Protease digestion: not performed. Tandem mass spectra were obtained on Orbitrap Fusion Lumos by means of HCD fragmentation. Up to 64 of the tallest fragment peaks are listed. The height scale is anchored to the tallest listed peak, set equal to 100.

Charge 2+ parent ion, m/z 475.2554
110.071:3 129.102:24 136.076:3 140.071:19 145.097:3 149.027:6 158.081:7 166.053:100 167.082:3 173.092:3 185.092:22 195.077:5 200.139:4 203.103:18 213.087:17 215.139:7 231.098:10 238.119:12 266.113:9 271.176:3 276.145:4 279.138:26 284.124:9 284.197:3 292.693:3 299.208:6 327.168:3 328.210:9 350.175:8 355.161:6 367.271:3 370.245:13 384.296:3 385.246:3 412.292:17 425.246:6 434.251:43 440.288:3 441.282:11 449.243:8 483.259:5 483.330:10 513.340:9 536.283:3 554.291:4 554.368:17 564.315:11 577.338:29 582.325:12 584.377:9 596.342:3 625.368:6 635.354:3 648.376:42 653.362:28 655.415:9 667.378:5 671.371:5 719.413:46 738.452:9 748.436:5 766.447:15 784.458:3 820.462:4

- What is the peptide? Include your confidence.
  ETAAKVALM[+15.9949]
Probability correct: 99%

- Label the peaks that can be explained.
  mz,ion
166.053,y1
719.413,y7
648.376,y6
577.338,y5
653.362,b7-H2O
279.138,y2
203.103,a2
412.292,int(KVAL)
213.087,b2-H2O
766.447,b8-H2O
370.245,int(AAKV)
582.325,b6-H2O
231.098,b2
513.340,y5-CH4SO
284.124,b3-H2O
655.415,y7-CH4SO
584.377,y6-CH4SO
350.175,y3
449.243,y4
215.139,y2-CH4SO
355.161,b4-H2O
299.208,int(AKV)
483.259,b5-H2O
671.371,b7
200.139,int(AK)
820.462,y8
145.097,int(TA-CO)
173.092,int(TA)
271.176,int(AAK)
385.246,y4-CH4SO
284.197,int(VAL)
784.458,b8

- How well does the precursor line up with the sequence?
  We calculate m/z 475.2548, so the error is +1.3 ppm.

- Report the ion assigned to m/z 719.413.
  m/z 719.413 is identified as y7, representing the last 7 residues (AAKVALM), charge 1+.

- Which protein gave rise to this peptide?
  AN1-type zinc finger protein 1 (ZFAND1, Q8TCF1), residues 138 to 146.

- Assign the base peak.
  m/z 166.053 is labelled y1, which refers to the last residue (M), charge 1+.